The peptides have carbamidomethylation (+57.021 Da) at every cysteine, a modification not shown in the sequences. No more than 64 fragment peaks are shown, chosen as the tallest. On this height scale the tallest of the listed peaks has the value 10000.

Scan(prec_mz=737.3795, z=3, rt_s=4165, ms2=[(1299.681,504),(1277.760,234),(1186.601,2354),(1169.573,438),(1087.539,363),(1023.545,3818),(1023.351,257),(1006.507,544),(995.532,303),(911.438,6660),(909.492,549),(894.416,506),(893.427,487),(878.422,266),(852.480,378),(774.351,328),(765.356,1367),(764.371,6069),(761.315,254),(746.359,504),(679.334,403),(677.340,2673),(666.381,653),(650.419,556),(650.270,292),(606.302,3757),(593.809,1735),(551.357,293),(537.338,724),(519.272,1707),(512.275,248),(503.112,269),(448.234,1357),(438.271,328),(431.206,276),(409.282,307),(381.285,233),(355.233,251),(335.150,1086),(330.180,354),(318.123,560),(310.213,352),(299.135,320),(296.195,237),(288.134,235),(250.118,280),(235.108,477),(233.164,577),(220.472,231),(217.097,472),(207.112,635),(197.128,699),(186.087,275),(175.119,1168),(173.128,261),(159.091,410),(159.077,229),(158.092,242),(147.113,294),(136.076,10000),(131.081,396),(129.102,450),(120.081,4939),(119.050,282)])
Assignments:
120.081: imm(F)
131.081: int. SA-CO
136.076: imm(Y)
158.092: y1-NH3+
159.077: int. SA
175.119: y1+
197.128: b2+
207.112: int. FS-CO
217.097: int. FS-H2O
235.108: int. FS
296.195: b3+
310.213: int. PVL
318.123: y2-NH3+
335.150: y2+
355.233: int. LQL
381.285: a4+
409.282: b4+
431.206: y3-NH3+
438.271: int. PVLQ
448.234: y3+
519.272: y4+
537.338: b5+
551.357: int. PVLQL
606.302: y5+
650.419: b6+
666.381: int. PVLQLD
677.340: y6+
746.359: y7-H2O+
764.371: y7+
852.480: b8+
893.427: y8-H2O+
894.416: y8-NH3+
909.492: b9+
911.438: y8+
1006.507: b10-NH3+
1023.545: b10+
1169.573: b11-NH3+
1186.601: b11+
1299.681: b12+
First choice: VPVLQLDSGNYLFSASAICR [99%]
Modifications: only the fixed ones
Calculated mass: 2209.1201 Da
Mass error: -1.6 ppm
Matched intensity: 85%
Cleavages seen: 17 of 19
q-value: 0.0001
From protein: Methionine--tRNA ligase, cytoplasmic (Mars1, Q68FL6)
Position in protein: 48-67
Residues whose order the peaks leave open: V1-P2, D7-S8

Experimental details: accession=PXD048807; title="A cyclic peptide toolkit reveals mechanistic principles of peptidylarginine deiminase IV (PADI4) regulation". organism=Mus musculus. Conditions of this sample: strain: E14 mouse embryonic stem cells; material: cell lysate; genotype: stable expression of human PADI4; extract: cyclic peptide pull-down. The digesting enzyme was trypsin. Peptides were fragmented with HCD and the spectra were recorded on Q Exactive.